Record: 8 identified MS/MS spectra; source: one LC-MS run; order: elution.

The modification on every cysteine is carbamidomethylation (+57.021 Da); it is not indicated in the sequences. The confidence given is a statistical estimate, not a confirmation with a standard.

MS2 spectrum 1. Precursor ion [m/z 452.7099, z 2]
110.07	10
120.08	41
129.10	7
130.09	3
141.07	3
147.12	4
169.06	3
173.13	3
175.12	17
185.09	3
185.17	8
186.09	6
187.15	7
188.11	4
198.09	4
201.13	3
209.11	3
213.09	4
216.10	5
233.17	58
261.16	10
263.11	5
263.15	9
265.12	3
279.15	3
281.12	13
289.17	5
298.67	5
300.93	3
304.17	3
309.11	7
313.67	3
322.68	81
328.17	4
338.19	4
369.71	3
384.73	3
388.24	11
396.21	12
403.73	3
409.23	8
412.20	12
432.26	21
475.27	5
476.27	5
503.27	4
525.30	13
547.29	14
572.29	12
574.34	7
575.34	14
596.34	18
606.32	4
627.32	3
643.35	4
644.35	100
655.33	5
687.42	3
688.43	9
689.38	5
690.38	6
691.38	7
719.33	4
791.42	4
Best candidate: ANM(+15.99)YAYR (probable, 90%)
Protein's organism: Brochothrix thermosphacta
Precursor neutral mass: 903.405 Da
Interpreted peaks:
110.07	10	?
120.08	41	?
129.10	7	?
130.09	3	?
141.07	3	?
147.12	4	?
169.06	3	b2-NH3
173.13	3	?
175.12	17	y1
185.09	3	?
185.17	8	?
186.09	6	b2
187.15	7	?
188.11	4	?
198.09	4	?
201.13	3	?
209.11	3	?
213.09	4	?
216.10	5	?
233.17	58	?
261.16	10	?
263.11	5	?
263.15	9	?
265.12	3	?
279.15	3	?
281.12	13	?
289.17	5	?
298.67	5	?
300.93	3	?
304.17	3	?
309.11	7	?
313.67	3	?
322.68	81	?
328.17	4	?
338.19	4	y2
369.71	3	?
384.73	3	?
388.24	11	?
396.21	12	?
403.73	3	?
409.23	8	y3
412.20	12	?
432.26	21	?
475.27	5	?
476.27	5	?
503.27	4	?
525.30	13	?
547.29	14	?
572.29	12	y4
574.34	7	?
575.34	14	?
596.34	18	?
606.32	4	?
627.32	3	?
643.35	4	?
644.35	100	?
655.33	5	y5-CH4SO
687.42	3	?
688.43	9	?
689.38	5	?
690.38	6	?
691.38	7	?
719.33	4	y5
791.42	4	?
Likely co-fragmented peptide: LFPDKER/2 at m/z 452.76, with b2 261.16, y2 304.17, y3 432.26, y4 547.29, y5 644.35, y6 791.42

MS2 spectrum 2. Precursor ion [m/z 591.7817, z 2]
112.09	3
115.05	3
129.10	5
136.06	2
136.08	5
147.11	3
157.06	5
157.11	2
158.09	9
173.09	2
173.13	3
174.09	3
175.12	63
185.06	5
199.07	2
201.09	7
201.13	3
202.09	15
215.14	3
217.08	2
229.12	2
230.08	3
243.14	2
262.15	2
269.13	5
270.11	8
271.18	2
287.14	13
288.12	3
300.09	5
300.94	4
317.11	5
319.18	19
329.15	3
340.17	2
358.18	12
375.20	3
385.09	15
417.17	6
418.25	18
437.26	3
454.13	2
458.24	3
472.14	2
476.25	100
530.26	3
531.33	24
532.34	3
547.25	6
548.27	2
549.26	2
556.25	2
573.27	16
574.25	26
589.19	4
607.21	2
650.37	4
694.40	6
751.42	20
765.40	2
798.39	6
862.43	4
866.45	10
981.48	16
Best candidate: SNDDGYIVGSR (secure, 99%)
Protein's organism: Brochothrix thermosphacta
Precursor neutral mass: 1181.549 Da
Interpreted peaks:
112.09	3	imm R-NH3
115.05	3	?
129.10	5	?
136.06	2	?
136.08	5	imm Y
147.11	3	?
157.06	5	?
157.11	2	y1-H2O
158.09	9	y1-NH3
173.09	2	?
173.13	3	?
174.09	3	a2
175.12	63	y1
185.06	5	b2-NH3
199.07	2	?
201.09	7	?
201.13	3	?
202.09	15	b2
215.14	3	?
217.08	2	?
229.12	2	?
230.08	3	int. ND
243.14	2	?
262.15	2	y2
269.13	5	?
270.11	8	?
271.18	2	?
287.14	13	?
288.12	3	?
300.09	5	b3-NH3
300.94	4	?
317.11	5	b3
319.18	19	y3
329.15	3	?
340.17	2	?
358.18	12	?
375.20	3	?
385.09	15	?
417.17	6	?
418.25	18	y4
437.26	3	?
454.13	2	?
458.24	3	?
472.14	2	b5-NH3
476.25	100	?
530.26	3	?
531.33	24	y5
532.34	3	?
547.25	6	?
548.27	2	y10++
549.26	2	?
556.25	2	?
573.27	16	?
574.25	26	?
589.19	4	?
607.21	2	?
650.37	4	?
694.40	6	y6
751.42	20	y7
765.40	2	?
798.39	6	?
862.43	4	?
866.45	10	y8
981.48	16	y9

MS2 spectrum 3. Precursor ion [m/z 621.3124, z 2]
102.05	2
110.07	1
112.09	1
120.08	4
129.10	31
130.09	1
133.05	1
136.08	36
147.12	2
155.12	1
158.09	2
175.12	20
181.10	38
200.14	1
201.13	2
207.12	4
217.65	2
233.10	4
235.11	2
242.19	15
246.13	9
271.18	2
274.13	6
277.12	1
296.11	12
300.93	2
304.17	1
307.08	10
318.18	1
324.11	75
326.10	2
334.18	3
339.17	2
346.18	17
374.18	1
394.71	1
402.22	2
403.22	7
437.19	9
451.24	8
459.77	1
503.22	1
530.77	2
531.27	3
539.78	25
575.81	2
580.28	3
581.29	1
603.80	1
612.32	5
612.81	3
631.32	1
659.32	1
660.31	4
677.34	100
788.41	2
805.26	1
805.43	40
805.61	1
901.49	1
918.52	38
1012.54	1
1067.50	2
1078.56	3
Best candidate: YCIKPEFER (secure, 99%)
Protein's organism: Brochothrix thermosphacta
Precursor neutral mass: 1240.610 Da
Interpreted peaks:
102.05	2	?
110.07	1	?
112.09	1	imm R-NH3
120.08	4	imm F
129.10	31	?
130.09	1	?
133.05	1	imm C(cam)
136.08	36	imm Y
147.12	2	?
155.12	1	?
158.09	2	y1-NH3
175.12	20	y1
181.10	38	?
200.14	1	?
201.13	2	?
207.12	4	?
217.65	2	?
233.10	4	?
235.11	2	?
242.19	15	int. IK
246.13	9	int. CI-CO
271.18	2	?
274.13	6	int. CI
277.12	1	int. EF
296.11	12	a2
300.93	2	?
304.17	1	y2
307.08	10	?
318.18	1	?
324.11	75	b2
326.10	2	?
334.18	3	?
339.17	2	y5++
346.18	17	?
374.18	1	int. PEF
394.71	1	y6-NH3++
402.22	2	int. CIK
403.22	7	y6++
437.19	9	b3
451.24	8	y3
459.77	1	y7++
503.22	1	int. PEFE
530.77	2	y8-H2O++
531.27	3	y8-NH3++
539.78	25	y8++
575.81	2	?
580.28	3	y4
581.29	1	?
603.80	1	?
612.32	5	?
612.81	3	?
631.32	1	?
659.32	1	?
660.31	4	y5-NH3
677.34	100	y5
788.41	2	y6-NH3
805.26	1	?
805.43	40	y6
805.61	1	?
901.49	1	y7-NH3
918.52	38	y7
1012.54	1	?
1067.50	2	b8
1078.56	3	y8

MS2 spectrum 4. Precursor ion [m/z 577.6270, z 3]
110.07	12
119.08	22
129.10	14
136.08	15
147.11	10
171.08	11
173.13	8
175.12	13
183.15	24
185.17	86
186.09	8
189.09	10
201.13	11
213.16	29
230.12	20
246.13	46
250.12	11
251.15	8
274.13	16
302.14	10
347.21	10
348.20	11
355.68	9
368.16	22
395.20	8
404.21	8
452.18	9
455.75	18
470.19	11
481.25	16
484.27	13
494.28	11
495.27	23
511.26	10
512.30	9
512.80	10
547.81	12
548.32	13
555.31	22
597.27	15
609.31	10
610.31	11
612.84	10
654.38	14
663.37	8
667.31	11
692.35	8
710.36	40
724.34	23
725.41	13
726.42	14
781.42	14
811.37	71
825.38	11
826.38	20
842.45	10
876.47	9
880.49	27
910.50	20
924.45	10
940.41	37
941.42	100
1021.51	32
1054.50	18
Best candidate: TQTEHLPISGGDFGGSK (secure, 99%)
Precursor neutral mass: 1729.859 Da
Interpreted peaks:
110.07	12	imm H
119.08	22	?
129.10	14	y1-H2O
136.08	15	?
147.11	10	y1
171.08	11	?
173.13	8	?
175.12	13	?
183.15	24	?
185.17	86	?
186.09	8	?
189.09	10	?
201.13	11	?
213.16	29	?
230.12	20	b2
246.13	46	?
250.12	11	?
251.15	8	?
274.13	16	?
302.14	10	?
347.21	10	?
348.20	11	y4
355.68	9	b6++
368.16	22	int. TEH
395.20	8	b7-H2O++
404.21	8	b7++
452.18	9	?
455.75	18	?
470.19	11	?
481.25	16	int. TEHL
484.27	13	?
494.28	11	?
495.27	23	y5
511.26	10	y11++
512.30	9	?
512.80	10	?
547.81	12	?
548.32	13	?
555.31	22	?
597.27	15	b5
609.31	10	?
610.31	11	?
612.84	10	?
654.38	14	?
663.37	8	?
667.31	11	y7
692.35	8	b6-H2O
710.36	40	b6
724.34	23	y8
725.41	13	?
726.42	14	?
781.42	14	?
811.37	71	y9
825.38	11	?
826.38	20	?
842.45	10	?
876.47	9	?
880.49	27	?
910.50	20	?
924.45	10	?
940.41	37	?
941.42	100	?
1021.51	32	y11
1054.50	18	?

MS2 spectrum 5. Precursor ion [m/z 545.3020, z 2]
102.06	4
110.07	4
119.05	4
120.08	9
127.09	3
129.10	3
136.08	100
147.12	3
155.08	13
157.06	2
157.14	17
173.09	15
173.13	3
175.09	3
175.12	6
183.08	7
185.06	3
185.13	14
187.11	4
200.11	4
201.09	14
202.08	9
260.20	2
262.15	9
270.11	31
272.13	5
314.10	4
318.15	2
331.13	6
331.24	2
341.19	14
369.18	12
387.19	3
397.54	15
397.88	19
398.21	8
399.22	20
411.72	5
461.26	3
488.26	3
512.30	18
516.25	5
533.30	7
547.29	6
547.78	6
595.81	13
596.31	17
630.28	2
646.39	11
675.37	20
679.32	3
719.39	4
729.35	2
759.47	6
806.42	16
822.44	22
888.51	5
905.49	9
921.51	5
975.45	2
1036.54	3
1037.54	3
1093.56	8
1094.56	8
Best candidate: SNELLSDALK (probable, 90%)
Precursor neutral mass: 1088.589 Da
Interpreted peaks:
102.06	4	imm E
110.07	4	?
119.05	4	?
120.08	9	?
127.09	3	?
129.10	3	y1-H2O
136.08	100	?
147.12	3	y1
155.08	13	?
157.06	2	?
157.14	17	?
173.09	15	?
173.13	3	?
175.09	3	?
175.12	6	?
183.08	7	?
185.06	3	b2-NH3
185.13	14	?
187.11	4	?
200.11	4	?
201.09	14	?
202.08	9	b2
260.20	2	y2
262.15	9	?
270.11	31	?
272.13	5	?
314.10	4	b3-NH3
318.15	2	?
331.13	6	b3
331.24	2	y3
341.19	14	?
369.18	12	?
387.19	3	?
397.54	15	?
397.88	19	?
398.21	8	?
399.22	20	?
411.72	5	?
461.26	3	?
488.26	3	?
512.30	18	?
516.25	5	?
533.30	7	y5
547.29	6	?
547.78	6	?
595.81	13	?
596.31	17	?
630.28	2	?
646.39	11	y6
675.37	20	?
679.32	3	?
719.39	4	?
729.35	2	?
759.47	6	y7
806.42	16	?
822.44	22	?
888.51	5	y8
905.49	9	?
921.51	5	?
975.45	2	?
1036.54	3	?
1037.54	3	?
1093.56	8	?
1094.56	8	?

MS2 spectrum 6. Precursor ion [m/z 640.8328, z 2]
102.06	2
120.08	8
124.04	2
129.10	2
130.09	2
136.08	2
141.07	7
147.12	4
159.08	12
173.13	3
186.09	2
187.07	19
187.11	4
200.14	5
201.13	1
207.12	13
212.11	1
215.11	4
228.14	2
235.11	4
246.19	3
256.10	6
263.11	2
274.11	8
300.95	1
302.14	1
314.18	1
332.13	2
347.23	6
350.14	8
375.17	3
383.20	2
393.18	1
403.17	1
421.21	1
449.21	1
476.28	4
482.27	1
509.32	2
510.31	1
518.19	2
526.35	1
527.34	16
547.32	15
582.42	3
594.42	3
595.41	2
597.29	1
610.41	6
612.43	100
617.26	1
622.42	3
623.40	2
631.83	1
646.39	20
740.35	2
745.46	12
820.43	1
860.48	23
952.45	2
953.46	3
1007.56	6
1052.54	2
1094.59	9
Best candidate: GESFDVVAETVK (secure, 99%)
Protein's organism: Brochothrix thermosphacta
Precursor neutral mass: 1279.651 Da
Interpreted peaks:
102.06	2	imm E
120.08	8	imm F
124.04	2	?
129.10	2	y1-H2O
130.09	2	y1-NH3
136.08	2	?
141.07	7	?
147.12	4	y1
159.08	12	a2
173.13	3	int. TV-CO
186.09	2	?
187.07	19	b2
187.11	4	int. DV-CO
200.14	5	?
201.13	1	int. TV
207.12	13	int. SF-CO
212.11	1	?
215.11	4	int. DV
228.14	2	?
235.11	4	int. SF
246.19	3	y2
256.10	6	b3-H2O
263.11	2	int. FD
274.11	8	b3
300.95	1	?
302.14	1	int. AET
314.18	1	int. DVV
332.13	2	int. SFD-H2O
347.23	6	y3
350.14	8	int. SFD
375.17	3	?
383.20	2	?
393.18	1	?
403.17	1	b4-H2O
421.21	1	?
449.21	1	int. SFDV
476.28	4	y4
482.27	1	?
509.32	2	?
510.31	1	?
518.19	2	b5-H2O
526.35	1	?
527.34	16	?
547.32	15	y5
582.42	3	?
594.42	3	?
595.41	2	?
597.29	1	?
610.41	6	?
612.43	100	?
617.26	1	b6-H2O
622.42	3	?
623.40	2	?
631.83	1	p-H2O++
646.39	20	y6
740.35	2	?
745.46	12	y7
820.43	1	?
860.48	23	y8
952.45	2	?
953.46	3	?
1007.56	6	y9
1052.54	2	?
1094.59	9	y10

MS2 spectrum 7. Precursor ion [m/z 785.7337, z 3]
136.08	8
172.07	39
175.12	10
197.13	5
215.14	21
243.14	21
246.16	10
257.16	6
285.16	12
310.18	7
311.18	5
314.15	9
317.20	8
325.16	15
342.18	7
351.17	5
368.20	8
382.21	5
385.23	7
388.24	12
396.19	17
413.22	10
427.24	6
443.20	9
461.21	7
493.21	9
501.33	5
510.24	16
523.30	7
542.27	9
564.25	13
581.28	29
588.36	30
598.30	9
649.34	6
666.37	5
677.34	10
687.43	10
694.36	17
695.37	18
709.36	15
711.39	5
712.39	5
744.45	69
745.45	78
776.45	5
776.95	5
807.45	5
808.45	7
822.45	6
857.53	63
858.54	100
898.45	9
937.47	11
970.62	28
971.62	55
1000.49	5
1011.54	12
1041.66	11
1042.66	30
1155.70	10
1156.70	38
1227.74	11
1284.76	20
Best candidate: ELIYSFHELSAQDIADNVYK (probable, 90%)
Precursor neutral mass: 2354.179 Da
Interpreted peaks:
136.08	8	imm Y
172.07	39	?
175.12	10	?
197.13	5	?
215.14	21	a2
243.14	21	b2
246.16	10	?
257.16	6	?
285.16	12	?
310.18	7	y2
311.18	5	?
314.15	9	?
317.20	8	?
325.16	15	?
342.18	7	?
351.17	5	?
368.20	8	?
382.21	5	?
385.23	7	?
388.24	12	?
396.19	17	?
413.22	10	?
427.24	6	?
443.20	9	?
461.21	7	?
493.21	9	?
501.33	5	?
510.24	16	?
523.30	7	y4
542.27	9	?
564.25	13	?
581.28	29	?
588.36	30	?
598.30	9	?
649.34	6	?
666.37	5	?
677.34	10	?
687.43	10	?
694.36	17	?
695.37	18	?
709.36	15	y6
711.39	5	?
712.39	5	?
744.45	69	?
745.45	78	?
776.45	5	?
776.95	5	?
807.45	5	?
808.45	7	?
822.45	6	y7
857.53	63	?
858.54	100	?
898.45	9	?
937.47	11	y8
970.62	28	?
971.62	55	?
1000.49	5	y17++
1011.54	12	?
1041.66	11	?
1042.66	30	?
1155.70	10	?
1156.70	38	?
1227.74	11	?
1284.76	20	?
Likely co-fragmented peptide: GNLGANAILGVSIAAAR/2 at m/z 784.46, with b2 172.07, y1 175.12, y2 246.16, b3 285.16, y3 317.20, b4 342.18, y4 388.24, b5 413.22, y6 588.36, b7 598.30, y7 687.43, b8 711.39, y8 744.45, y9 857.53, y10 970.62, y11 1041.66, y12 1155.70

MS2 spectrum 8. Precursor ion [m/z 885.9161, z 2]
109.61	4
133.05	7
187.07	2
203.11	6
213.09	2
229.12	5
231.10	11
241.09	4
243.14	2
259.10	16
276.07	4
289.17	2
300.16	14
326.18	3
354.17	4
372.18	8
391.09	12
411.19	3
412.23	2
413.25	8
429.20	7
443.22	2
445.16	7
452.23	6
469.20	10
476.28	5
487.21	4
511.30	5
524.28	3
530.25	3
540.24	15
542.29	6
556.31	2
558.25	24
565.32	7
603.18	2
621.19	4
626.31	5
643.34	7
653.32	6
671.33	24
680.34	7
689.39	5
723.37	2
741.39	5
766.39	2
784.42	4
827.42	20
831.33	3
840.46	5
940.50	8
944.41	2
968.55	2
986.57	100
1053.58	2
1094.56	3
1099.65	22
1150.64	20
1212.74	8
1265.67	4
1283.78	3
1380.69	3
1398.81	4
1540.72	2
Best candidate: TECDDPLIFDIYNR (secure, 99%)
Precursor neutral mass: 1769.818 Da
Interpreted peaks:
109.61	4	?
133.05	7	imm C(cam)
187.07	2	?
203.11	6	a2
213.09	2	b2-H2O
229.12	5	?
231.10	11	b2
241.09	4	?
243.14	2	?
259.10	16	?
276.07	4	?
289.17	2	y2
300.16	14	?
326.18	3	int. DPL
354.17	4	?
372.18	8	?
391.09	12	int. CDD
411.19	3	?
412.23	2	?
413.25	8	?
429.20	7	?
443.22	2	?
445.16	7	?
452.23	6	y3
469.20	10	?
476.28	5	?
487.21	4	?
511.30	5	?
524.28	3	?
530.25	3	?
540.24	15	?
542.29	6	?
556.31	2	?
558.25	24	?
565.32	7	y4
603.18	2	b5-H2O
621.19	4	b5
626.31	5	?
643.34	7	?
653.32	6	?
671.33	24	?
680.34	7	y5
689.39	5	?
723.37	2	?
741.39	5	?
766.39	2	?
784.42	4	?
827.42	20	y6
831.33	3	b7
840.46	5	?
940.50	8	y7
944.41	2	b8
968.55	2	?
986.57	100	?
1053.58	2	y8
1094.56	3	?
1099.65	22	?
1150.64	20	y9
1212.74	8	?
1265.67	4	y10
1283.78	3	?
1380.69	3	y11
1398.81	4	?
1540.72	2	y12
Likely co-fragmented peptide: EEIDALIPTVNVTEVK/2 at m/z 885.50, with b2 259.10, b3 372.18, y4 476.28, b4 487.21, b5 558.25, b6 671.33, y6 689.39, b7 784.42, y9 986.57, y10 1099.65, y11 1212.74, y13 1398.81

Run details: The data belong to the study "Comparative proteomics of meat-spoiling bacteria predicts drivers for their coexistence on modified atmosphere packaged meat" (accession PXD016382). The sample: material: bacterial cells; medium: meat simulation medium; time: exponential growth phase. Protease used: trypsin. Spectra were recorded on Q Exactive HF-X using HCD fragmentation.